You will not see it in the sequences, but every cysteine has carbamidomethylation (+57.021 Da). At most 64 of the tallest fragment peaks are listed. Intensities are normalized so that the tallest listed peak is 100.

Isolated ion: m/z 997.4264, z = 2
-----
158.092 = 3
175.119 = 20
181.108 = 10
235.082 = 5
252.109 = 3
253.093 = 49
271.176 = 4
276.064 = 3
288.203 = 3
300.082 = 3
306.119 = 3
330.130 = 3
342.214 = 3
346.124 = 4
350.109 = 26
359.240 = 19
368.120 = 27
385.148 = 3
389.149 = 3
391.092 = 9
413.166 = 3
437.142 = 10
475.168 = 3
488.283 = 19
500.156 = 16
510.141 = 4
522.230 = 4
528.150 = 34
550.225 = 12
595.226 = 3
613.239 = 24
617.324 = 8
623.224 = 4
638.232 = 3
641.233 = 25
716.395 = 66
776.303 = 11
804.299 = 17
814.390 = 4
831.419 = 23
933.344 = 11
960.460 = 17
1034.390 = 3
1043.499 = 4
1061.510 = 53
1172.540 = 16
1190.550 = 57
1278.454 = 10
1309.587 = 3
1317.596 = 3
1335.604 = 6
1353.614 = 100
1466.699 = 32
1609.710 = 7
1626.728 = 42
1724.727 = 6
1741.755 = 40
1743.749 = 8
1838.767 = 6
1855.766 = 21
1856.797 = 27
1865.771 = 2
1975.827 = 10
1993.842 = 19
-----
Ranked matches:
* HDDCLYETEDVEEALR, probability 99%
Modifications: only the fixed ones; Calculated monoisotopic mass: 1992.8371 Da; Mass error: +0.6 ppm; Share of listed intensity explained: 89%; Bond coverage: 15 of 15; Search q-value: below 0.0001; Source protein: Cytochrome b-c1 complex subunit 7 (g.12537, A0A1B6EWG2); Position in protein: 34-49; Order not shown by the fragments: none
Explained peaks: y1 175.12 | y2 288.20 | y3 359.24 | y4 488.28 | y5 617.32 | y6 716.40 | y7 831.42 | y8 960.46 | y9 1061.51 | y10 1190.55 | y11 1353.61 | y12 1466.70 | y13 1626.73 | y14 1741.76 | y15 1856.80 | b2 253.09 | b3 368.12 | b4 528.15 | b5 641.23 | b6 804.30 | b7 933.34 | b8 1034.39 | b10 1278.45 | y1-NH3 158.09 | y2-NH3 271.18 | y3-NH3 342.21 | y7-NH3 814.39 | y9-H2O 1043.50 | y10-H2O 1172.54 | y11-H2O 1335.60 | y13-NH3 1609.71 | y14-NH3 1724.73 | y15-H2O 1838.77 | b2-H2O 235.08 | b3-H2O 350.11 | b4-H2O 510.14 | b5-H2O 623.22 | a4 500.16 | a5 613.24 | a6 776.30 | precursor 1993.84 | internal-DC 276.06 | internal-EEA 330.13 | internal-TED 346.12 | internal-DCL 389.15 | internal-DDC 391.09 | internal-ETED 475.17

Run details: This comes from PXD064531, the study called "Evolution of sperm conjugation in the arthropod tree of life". Sample conditions: organism: Cuerna striata; material: spermatostyles (pooled from several males); extract: SDS-PAGE gel slice, in-gel tryptic digest; fraction: gel slice 4. Proteolytic enzyme: trypsin. Source instrument: Orbitrap Fusion Lumos.